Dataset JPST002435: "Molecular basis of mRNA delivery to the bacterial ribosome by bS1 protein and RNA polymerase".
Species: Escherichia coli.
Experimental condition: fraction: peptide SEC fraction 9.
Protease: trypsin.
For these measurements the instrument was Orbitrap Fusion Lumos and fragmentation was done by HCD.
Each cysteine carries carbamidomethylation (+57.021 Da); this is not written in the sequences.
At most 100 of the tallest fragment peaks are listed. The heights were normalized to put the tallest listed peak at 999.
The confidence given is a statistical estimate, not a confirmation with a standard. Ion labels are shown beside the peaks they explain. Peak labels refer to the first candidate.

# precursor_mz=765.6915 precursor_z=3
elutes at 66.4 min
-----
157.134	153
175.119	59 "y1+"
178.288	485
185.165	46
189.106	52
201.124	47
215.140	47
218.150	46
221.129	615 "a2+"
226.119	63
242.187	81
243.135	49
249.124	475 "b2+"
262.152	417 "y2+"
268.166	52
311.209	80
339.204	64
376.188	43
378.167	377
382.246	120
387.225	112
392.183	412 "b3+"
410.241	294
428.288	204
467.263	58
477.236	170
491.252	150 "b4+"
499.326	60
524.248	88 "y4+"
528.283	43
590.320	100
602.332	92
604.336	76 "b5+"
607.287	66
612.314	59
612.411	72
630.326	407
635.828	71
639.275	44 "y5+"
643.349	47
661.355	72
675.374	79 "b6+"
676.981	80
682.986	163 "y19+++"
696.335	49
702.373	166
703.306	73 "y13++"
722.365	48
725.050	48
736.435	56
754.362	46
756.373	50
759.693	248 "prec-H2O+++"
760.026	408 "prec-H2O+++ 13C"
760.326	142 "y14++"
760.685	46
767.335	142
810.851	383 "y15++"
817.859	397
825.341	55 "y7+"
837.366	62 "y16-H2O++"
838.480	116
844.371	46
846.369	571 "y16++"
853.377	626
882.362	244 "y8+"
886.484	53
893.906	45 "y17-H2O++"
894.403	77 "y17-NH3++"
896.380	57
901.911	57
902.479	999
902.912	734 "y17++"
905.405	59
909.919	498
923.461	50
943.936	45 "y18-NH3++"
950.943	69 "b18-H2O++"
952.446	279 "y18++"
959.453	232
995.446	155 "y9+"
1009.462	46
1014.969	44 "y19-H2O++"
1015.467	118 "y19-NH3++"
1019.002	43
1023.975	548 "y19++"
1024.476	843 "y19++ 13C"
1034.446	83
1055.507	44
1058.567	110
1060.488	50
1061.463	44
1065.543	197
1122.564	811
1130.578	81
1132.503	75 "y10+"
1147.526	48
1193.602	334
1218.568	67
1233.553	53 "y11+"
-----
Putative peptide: TFE[Methyl]VLATNGDTHLGGEDFDSR [likely, 70%] / TFEVLATNGD[Methyl]THLGGEDFDSR [long shot, 10%]
The doubt is over which residue is modified.
Measured neutral mass: 2294.053 Da